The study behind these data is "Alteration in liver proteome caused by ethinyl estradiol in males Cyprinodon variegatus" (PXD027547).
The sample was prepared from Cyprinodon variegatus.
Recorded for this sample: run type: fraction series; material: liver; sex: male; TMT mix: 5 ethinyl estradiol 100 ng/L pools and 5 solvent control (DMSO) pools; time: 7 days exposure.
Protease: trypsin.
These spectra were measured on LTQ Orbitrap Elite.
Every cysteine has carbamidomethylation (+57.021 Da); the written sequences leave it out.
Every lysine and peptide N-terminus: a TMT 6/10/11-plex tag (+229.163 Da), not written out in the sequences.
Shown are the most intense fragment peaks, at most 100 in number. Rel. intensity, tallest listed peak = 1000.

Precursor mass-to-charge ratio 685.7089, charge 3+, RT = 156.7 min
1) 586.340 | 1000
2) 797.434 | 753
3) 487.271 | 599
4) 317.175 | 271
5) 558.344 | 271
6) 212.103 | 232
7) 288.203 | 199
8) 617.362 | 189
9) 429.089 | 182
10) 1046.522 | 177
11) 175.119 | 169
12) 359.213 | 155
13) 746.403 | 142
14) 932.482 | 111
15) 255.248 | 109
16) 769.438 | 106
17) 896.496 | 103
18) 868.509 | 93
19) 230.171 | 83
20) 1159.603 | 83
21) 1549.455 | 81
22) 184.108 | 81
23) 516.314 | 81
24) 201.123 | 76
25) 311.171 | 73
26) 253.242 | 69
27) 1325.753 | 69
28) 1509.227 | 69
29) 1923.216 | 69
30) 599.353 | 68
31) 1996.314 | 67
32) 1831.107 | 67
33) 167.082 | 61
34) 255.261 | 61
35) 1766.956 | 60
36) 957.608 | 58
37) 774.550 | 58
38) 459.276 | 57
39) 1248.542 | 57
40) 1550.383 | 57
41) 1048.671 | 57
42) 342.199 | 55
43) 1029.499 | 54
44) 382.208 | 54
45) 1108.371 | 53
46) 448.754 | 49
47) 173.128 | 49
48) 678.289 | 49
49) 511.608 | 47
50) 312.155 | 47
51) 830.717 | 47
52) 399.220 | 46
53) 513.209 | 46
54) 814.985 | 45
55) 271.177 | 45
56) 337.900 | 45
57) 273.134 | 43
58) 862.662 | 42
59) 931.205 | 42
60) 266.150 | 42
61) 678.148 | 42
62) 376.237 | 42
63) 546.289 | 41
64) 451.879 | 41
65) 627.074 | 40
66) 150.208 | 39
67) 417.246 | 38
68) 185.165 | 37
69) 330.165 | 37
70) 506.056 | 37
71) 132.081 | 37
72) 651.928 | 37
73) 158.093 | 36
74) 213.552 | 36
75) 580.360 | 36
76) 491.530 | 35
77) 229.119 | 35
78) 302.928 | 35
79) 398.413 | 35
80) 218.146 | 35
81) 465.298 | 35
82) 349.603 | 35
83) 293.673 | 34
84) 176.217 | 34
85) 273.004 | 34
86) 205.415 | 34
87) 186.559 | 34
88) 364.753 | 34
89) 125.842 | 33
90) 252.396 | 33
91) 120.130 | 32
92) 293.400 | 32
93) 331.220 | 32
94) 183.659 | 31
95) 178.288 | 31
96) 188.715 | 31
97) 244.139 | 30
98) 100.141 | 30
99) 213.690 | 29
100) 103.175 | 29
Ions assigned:
175.119 y1 +R
288.203 y2 +L
417.246 y3 +E
516.314 y4 +V
617.362 y5 +T
746.403 y6 +E
932.482 y7 +W
1046.522 y8 +N
1159.603 y9 +L
359.213 b1 +E
487.271 b2 +Q
586.340 b3 +V
797.434 b5 +PN
896.496 b6 +V
158.093 y1-NH3
271.177 y2-NH3
599.353 y5-H2O
1029.499 y8-NH3
331.220 a1
459.276 a2
558.344 a3
769.438 a5
868.509 a6
173.128 internal TV-CO
184.108 internal PN-CO
201.123 internal TV
212.103 internal PN
229.119 internal VE
311.171 internal VPN
312.155 internal ETV-H2O
330.165 internal ETV
230.171 intact tag
Matches: {"EQVPNVLNWETVELR": "very strong"}
Mods: only the fixed ones
Theoretical neutral mass: 2054.0999 Da
Explained intensity: 60%
Order taken from the database: P4-N5